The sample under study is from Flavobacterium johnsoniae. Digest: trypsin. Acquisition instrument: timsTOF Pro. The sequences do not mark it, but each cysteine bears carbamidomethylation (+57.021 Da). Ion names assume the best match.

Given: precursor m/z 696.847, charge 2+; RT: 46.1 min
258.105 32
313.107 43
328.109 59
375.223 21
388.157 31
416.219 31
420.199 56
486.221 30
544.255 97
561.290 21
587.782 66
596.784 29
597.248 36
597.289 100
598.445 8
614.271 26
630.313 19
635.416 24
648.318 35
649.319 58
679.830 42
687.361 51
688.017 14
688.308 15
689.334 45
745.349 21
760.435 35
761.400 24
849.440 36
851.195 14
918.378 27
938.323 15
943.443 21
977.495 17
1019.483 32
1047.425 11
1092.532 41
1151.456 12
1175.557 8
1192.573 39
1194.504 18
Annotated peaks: 416.219 -> b4, 544.255 -> y5-NH3, 561.290 -> y5, 587.782 -> y11-H2O++, 596.784 -> y11++, 614.271 -> b6-H2O, 630.313 -> y6-H2O, 648.318 -> y6, 761.400 -> y7, 977.495 -> y9, 1175.557 -> b11, 1192.573 -> y11
Rank 1: SITNQ[Deamidated]SLSDLDAK (95%)
Molecular formula: C57H97N15O25; Calculated monoisotopic mass: 1391.6780 Da; Backbone bonds with an ion: 6 of 12; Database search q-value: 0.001; Stretches of unproven order: S1-I2, T3-N4, Q5-S6, D9-D11, A12-K13